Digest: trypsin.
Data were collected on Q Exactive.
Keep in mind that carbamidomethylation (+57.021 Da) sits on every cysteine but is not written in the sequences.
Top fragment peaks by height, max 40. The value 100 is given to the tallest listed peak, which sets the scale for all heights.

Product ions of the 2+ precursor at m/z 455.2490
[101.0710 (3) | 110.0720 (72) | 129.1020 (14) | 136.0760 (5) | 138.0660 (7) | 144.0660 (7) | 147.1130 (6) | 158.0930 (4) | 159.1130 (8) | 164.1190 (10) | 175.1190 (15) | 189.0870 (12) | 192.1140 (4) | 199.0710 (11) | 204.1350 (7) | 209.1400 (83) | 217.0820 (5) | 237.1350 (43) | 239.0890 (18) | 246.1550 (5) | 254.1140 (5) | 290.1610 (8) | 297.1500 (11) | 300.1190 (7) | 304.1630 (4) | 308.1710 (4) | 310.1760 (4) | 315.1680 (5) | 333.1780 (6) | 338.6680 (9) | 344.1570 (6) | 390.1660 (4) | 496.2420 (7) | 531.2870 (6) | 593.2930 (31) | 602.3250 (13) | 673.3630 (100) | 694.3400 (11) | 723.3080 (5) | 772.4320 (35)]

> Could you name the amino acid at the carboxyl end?
R, that is, arginine.

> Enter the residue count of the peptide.
The peptide has 9 residues.

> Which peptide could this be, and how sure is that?
HVAAGLGER
Chance of being right: 0.99

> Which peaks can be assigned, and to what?
imm. H at 110.0720, y1-NH3 at 158.0930, y1 at 175.1190, a2 at 209.1400, b2 at 237.1350, b3-H2O at 290.1610, y2 at 304.1630, b3 at 308.1710, y3-NH3 at 344.1570, y5 at 531.2870, y6 at 602.3250, y7 at 673.3630, y8 at 772.4320

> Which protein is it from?
Acetyl-coenzyme A synthetase (acsA, Q2T3N9, Burkholderia thailandensis), residues 91 to 99.

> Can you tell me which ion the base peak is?
m/z: 673.3630 | Ion: y7 | Description: the last 7 residues (AAGLGER), charge 1+

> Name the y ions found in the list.
y1, y2, y5, y6, y7 and y8.

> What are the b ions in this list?
b2 and b3.